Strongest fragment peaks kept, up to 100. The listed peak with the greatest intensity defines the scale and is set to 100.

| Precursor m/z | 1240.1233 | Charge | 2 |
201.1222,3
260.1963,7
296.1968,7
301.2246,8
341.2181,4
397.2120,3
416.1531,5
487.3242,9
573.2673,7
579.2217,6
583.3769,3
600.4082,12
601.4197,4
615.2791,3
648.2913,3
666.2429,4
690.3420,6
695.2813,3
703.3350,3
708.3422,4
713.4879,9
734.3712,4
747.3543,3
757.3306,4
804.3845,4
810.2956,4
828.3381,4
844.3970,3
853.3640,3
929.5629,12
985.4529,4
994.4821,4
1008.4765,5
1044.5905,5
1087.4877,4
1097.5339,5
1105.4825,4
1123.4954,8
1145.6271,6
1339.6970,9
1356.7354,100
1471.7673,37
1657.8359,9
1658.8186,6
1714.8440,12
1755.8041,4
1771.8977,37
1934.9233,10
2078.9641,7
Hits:
* VTLSGSYGGWDPNTDSEILNLLK (confidence 0.99)
Chemical formula: C110H171N27O38
Precursor mass error: +1.7 ppm
Bonds covered: 15 of 22
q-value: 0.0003
Protein match: Cytosol non-specific dipeptidase (pepD, D8DT68)
Protein's organism: Segatella baroniae
Observed mass: 2478.232 Da
Order not fixed by the main ion series: V1-T2, L3-S4, G5-S6, P12-N13, S16-E17, N20-L21, L22-K23
Identified fragments: 201.1222 = b2, 260.1963 = y2, 296.1968 = b3-H2O, 341.2181 = ILN internal, 416.1531 = GGWD internal, 487.3242 = y4, 583.3769 = y5-NH3, 600.4082 = y5, 690.3420 = b7-H2O, 708.3422 = b7, 713.4879 = y6, 747.3543 = b8-H2O, 804.3845 = b9-H2O, 929.5629 = y8, 1008.4765 = b10, 1044.5905 = y9, 1105.4825 = b11-H2O, 1123.4954 = b11, 1145.6271 = y10, 1339.6970 = y12-NH3, 1356.7354 = y12, 1471.7673 = y13, 1657.8359 = y14, 1714.8440 = y15, 1771.8977 = y16, 1934.9233 = y17, 2078.9641 = y19

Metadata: The sample was taken from Segatella baroniae B14. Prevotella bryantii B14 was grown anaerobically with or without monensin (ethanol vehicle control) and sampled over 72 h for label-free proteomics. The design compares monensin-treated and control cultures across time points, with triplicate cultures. The sample: strain: B14; material: cells; medium: M2-B. Peptides were produced with trypsin as the protease. Instrument used: Q Exactive HF. Fragmentation used: HCD.